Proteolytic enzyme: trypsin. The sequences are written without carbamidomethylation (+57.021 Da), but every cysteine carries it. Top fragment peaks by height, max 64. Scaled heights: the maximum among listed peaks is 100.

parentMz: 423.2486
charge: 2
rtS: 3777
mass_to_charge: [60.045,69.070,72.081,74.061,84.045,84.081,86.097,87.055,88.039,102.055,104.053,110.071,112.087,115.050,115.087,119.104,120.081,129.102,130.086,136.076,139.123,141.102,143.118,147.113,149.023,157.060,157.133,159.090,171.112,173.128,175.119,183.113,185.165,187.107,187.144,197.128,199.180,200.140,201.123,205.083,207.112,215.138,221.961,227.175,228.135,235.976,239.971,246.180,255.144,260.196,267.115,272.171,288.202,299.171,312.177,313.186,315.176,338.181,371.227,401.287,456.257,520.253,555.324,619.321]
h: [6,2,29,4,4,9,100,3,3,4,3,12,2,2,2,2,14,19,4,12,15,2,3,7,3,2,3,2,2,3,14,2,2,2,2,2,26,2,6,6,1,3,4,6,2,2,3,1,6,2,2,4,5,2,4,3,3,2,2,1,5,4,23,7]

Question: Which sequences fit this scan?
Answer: LIVTM[Oxidation]PR 98%

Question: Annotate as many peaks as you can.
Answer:
175.119	y1
272.171	y2
520.253	y4
619.321	y5
227.175	b2
255.144	y2-NH3
456.257	y4-CH4SO
555.324	y5-CH4SO
199.180	a2
173.128	int(VT-CO)
183.113	int(VT-H2O)
201.123	int(VT)
72.081	V immonium
74.061	T immonium
86.097	L/I immonium
104.053	M immonium
112.087	R-NH3 immonium

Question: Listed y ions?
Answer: y1, y2, y4 and y5.

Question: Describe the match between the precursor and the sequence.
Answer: Against the calculated m/z of 423.2493, the error is -1.7 ppm.

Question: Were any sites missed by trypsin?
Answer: None present.